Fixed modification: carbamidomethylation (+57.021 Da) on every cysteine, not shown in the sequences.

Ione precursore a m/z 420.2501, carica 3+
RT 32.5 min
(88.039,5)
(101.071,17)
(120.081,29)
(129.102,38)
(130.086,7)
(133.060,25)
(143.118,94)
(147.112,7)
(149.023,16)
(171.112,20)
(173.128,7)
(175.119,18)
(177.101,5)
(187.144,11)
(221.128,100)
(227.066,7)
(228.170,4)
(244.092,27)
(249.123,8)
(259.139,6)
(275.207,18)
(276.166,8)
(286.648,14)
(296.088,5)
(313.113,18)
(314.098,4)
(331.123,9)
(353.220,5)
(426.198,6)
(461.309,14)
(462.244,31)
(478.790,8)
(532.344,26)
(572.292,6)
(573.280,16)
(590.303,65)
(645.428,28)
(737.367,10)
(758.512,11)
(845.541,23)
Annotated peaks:
147.112,y1 +K
275.207,y2 +K
461.309,y4 +SV
532.344,y5 +A
645.428,y6 +L
758.512,y7 +I
845.541,y8 +S
171.112,b2 +AV
129.102,y1-H2O
130.086,y1-NH3
478.790,y9-NH3++
143.118,a2
313.113,int(DQS-H2O)
331.123,int(DQS)
88.039,immonium D
101.071,immonium Q
Interpretation: AVDQSILASVKK
P(correct): 99%
Modified residues: none; Formula: C55H99N15O18; Error: -0.6 ppm; Share of listed intensity explained: 44%; Protein match: 60S ribosomal protein L6 (ASPBRDRAFT_64478, A0A1L9UQ94); Protein positions: 166-177

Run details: This sample is of Aspergillus brasiliensis CBS 101740 origin. Sample conditions: strain: CBS 101740; material: conidia; treatment: untreated control; dose: 0 J/cm2. Enzyme used for proteolysis: trypsin. Spectra from Q Exactive HF.